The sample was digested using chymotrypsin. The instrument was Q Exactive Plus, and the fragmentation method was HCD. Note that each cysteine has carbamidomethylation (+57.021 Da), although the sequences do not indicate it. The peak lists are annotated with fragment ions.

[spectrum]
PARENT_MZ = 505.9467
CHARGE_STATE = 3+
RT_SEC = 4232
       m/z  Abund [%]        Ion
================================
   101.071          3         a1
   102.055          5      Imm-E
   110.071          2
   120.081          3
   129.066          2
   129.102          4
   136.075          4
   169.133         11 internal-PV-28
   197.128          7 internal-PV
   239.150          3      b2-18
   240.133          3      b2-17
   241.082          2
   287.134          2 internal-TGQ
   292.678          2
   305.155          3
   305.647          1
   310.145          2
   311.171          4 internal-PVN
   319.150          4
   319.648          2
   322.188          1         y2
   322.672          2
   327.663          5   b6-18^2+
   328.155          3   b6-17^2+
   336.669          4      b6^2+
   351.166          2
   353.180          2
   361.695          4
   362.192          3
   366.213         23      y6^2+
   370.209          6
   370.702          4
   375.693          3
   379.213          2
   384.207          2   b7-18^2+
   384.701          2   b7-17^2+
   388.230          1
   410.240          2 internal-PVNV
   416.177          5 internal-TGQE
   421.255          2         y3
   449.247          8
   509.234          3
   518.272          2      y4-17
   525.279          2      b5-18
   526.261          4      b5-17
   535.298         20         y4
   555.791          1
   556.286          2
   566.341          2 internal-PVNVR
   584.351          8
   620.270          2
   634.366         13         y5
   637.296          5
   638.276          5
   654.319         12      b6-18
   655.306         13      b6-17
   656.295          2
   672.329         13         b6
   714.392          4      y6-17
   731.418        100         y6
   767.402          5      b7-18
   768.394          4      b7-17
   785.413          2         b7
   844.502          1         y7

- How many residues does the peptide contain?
  Residue count: 13.

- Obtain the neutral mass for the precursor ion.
  Result 1514.818 Da; calc: (m/z − 1.00728) × 3.

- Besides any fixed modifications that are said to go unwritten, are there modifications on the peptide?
  None to report.

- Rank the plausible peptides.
  QKTGQEIPVNVRF (0.99)

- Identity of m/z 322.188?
  The signal at m/z 322.188 corresponds to y2, namely the last 2 residues (RF), charge 1+.

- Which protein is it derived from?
  Cytosolic non-specific dipeptidase (CNDP2, Q96KP4), residues 148 to 160.

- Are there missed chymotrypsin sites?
  The peptide contains none.

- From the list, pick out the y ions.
  y2, y3, y4, y5, y6 and y7.